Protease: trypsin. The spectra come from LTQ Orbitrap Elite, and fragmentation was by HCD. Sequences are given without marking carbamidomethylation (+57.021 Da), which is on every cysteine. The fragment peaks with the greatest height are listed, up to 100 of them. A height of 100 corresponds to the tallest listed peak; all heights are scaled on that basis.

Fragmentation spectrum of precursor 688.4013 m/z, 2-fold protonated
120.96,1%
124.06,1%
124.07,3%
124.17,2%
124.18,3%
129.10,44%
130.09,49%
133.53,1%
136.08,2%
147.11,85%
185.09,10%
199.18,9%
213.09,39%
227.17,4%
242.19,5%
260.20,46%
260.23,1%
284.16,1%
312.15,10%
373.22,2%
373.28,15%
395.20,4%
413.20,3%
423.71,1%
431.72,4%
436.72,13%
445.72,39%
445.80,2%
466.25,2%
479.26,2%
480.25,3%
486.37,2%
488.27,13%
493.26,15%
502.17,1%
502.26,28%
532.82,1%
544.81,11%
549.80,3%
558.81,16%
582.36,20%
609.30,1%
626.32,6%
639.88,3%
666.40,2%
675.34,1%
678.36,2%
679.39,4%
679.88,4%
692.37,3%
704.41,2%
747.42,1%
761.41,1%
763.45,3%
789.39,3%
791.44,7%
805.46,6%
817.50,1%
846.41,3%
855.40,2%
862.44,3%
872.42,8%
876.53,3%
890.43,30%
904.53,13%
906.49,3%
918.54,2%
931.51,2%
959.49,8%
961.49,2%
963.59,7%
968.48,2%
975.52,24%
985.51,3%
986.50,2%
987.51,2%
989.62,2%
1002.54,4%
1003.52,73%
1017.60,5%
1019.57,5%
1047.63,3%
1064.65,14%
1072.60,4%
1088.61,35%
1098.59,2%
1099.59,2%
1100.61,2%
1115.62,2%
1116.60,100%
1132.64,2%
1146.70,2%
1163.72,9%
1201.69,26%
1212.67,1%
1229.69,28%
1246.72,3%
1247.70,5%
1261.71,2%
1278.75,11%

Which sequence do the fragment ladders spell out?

The precursor appears at m/z 688.4013 with charge 2+; its neutral mass is 1374.788 Da.

From a start of water plus a proton (19.018), the y ions read from the C-terminal end:
y1 147.11: +128.09 = K
y2 260.20: +113.09 = L/I
y3 373.28: +113.08 = L/I
y4 486.37: +113.09 = L/I
y? 963.59: +477.22 = a gap, left open
y? 1064.65: +101.06 = T
y? 1163.72: +99.07 = V
y? 1278.75: +115.03 = D
Step from the last y ion to MH+: 97.05 = P

b series, read from the N-terminus, beginning at a proton (1.007):
b2 213.09: +212.08 = possibly D + P (order not shown)
b3 312.15: +99.06 = V
b4 413.20: +101.05 = T
b6 626.32: +213.12 = possibly G + R, or N + V (order not shown)
b7 789.39: +163.07 = Y
b8 890.43: +101.04 = T
b9 1003.52: +113.09 = L/I
b10 1116.60: +113.08 = L/I
b11 1229.69: +113.09 = L/I
From: last b ion; to: whole peptide (MH+ - H2O); difference: 128.09 = K

What the steps support is PDVT<gap 213.12>YTLLLK; they leave the rest open. Any L could be I.

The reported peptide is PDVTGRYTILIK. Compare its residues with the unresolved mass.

213.12: GR, 213.123 by calculation
Peptide mass: 1374.787 Da (calculated).

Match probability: 99%
Annotated peaks: 129.10 (y1-18); 130.09 (y1-17); 136.08 (Imm-Y); 147.11 (y1); 185.09 (a2); 199.18 (int IL-28); 213.09 (b2); 227.17 (int IL); 242.19 (y2-18); 260.20 (y2); 284.16 (a3); 312.15 (b3); 373.28 (y3); 395.20 (b7^2); 413.20 (b4); 436.72 (b8-18^2); 445.72 (b8^2); 486.37 (y4); 493.26 (b9-18^2); 502.26 (b9^2); 532.82 (y9^2); 549.80 (b10-18^2); 558.81 (b10^2); 582.36 (y10^2); 609.30 (b6-17); 626.32 (b6); 639.88 (y11^2); 679.39 (p-18^2); 679.88 (p-17^2); 789.39 (b7); 862.44 (a8); 872.42 (b8-18); 890.43 (b8); 963.59 (y8); 975.52 (a9); 985.51 (b9-18); 986.50 (b9-17); 1003.52 (b9); 1064.65 (y9); 1088.61 (a10); 1098.59 (b10-18); 1099.59 (b10-18+i); 1116.60 (b10); 1163.72 (y10); 1201.69 (a11); 1212.67 (b11-17); 1229.69 (b11); 1261.71 (y11-17); 1278.75 (y11)